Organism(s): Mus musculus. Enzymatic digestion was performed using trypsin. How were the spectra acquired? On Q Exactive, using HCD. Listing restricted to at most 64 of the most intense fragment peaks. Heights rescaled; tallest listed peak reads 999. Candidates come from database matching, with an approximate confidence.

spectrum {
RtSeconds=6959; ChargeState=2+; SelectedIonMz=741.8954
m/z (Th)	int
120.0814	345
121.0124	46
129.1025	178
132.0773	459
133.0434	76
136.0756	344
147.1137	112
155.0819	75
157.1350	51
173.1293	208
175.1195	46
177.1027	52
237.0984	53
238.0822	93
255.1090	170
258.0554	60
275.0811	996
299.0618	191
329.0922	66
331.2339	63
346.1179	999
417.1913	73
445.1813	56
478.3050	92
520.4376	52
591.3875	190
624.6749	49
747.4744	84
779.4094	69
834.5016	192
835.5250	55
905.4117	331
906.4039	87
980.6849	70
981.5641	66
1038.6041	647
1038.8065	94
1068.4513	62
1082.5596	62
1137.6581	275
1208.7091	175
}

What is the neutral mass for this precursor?
1481.776 Da, calculated as (m/z − 1.00728) × 2.

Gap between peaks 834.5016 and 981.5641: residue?
Gap 147.0625: phenylalanine (F), residue mass 147.0684.

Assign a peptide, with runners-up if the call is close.
NC(cam)AVGFSGVLFALK
Est. probability: 99%

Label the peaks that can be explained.
m/z 120.0814: imm F
m/z 129.1025: y1-H2O
m/z 133.0434: imm C(cam)
m/z 147.1137: y1
m/z 258.0554: b2-NH3
m/z 275.0811: b2
m/z 329.0922: b3-NH3
m/z 331.2339: y3
m/z 346.1179: b3
m/z 417.1913: a4
m/z 445.1813: b4
m/z 478.3050: y4
m/z 591.3875: y5
m/z 747.4744: y7
m/z 834.5016: y8
m/z 981.5641: y9
m/z 1038.6041: y10
m/z 1137.6581: y11
m/z 1208.7091: y12

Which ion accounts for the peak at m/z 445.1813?
Peak m/z 445.1813 -> b4: the first 4 residues (NCAV), charge 1+.

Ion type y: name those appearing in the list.
y1, y3, y4, y5, y7, y8, y9, y10, y11 and y12.

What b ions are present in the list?
b2, b3 and b4.